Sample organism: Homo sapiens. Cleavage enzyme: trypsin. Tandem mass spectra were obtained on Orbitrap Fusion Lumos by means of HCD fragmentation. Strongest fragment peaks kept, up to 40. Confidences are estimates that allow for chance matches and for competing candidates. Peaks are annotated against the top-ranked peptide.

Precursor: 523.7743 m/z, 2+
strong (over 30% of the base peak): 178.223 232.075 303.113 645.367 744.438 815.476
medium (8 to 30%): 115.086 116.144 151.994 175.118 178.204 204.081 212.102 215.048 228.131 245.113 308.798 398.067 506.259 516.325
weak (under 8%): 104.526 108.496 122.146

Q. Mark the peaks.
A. y1 175.118, a2 204.081, b2 232.075, b3 303.113, y3 516.325, y4 645.367, y5 744.438, y6 815.476

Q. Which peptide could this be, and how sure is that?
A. AC[+57.0215]AVEVK[+114.0429]R (confidence 99%)

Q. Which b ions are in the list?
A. b2 and b3.

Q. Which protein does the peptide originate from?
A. Negative elongation factor B (NELFB, Q8WX92), residues 140 to 147.